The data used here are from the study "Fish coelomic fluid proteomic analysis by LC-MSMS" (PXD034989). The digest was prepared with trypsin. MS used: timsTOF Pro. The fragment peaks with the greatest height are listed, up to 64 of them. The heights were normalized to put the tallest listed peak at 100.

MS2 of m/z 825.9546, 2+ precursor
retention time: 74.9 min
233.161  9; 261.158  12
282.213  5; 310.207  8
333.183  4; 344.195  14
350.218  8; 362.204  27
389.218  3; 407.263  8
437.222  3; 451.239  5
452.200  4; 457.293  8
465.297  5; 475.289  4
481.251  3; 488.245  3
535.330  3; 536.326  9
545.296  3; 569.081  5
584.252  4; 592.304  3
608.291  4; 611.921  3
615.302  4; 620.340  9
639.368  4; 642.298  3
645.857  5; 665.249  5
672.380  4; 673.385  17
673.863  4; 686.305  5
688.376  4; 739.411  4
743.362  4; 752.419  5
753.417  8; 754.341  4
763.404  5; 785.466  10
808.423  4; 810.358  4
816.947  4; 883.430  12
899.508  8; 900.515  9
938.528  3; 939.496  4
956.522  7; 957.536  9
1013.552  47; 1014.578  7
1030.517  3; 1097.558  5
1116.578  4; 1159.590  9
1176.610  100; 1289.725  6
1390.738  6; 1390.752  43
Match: FLTIYGGNLHQLFK, 99%
Calculated monoisotopic mass: 1649.8930 Da
Cleavages seen: 11 of 13
Observed mass: 1649.895 Da
Identified fragments:
y3: 407.263
y4: 535.330
y5: 672.380
y6: 785.466
y7: 899.508
y8: 956.522
y9: 1013.552
y10: 1176.610
y12: 1390.752
y13++: 752.419
b2: 261.158
b3: 362.204
b4: 475.289
b10: 1116.578
y8-NH3: 939.496
y10-NH3: 1159.590
b3-H2O: 344.195
b5-H2O: 620.340
a2: 233.161
prec-H2O++: 816.947
int. QLF: 389.218
y7 isotope: 900.515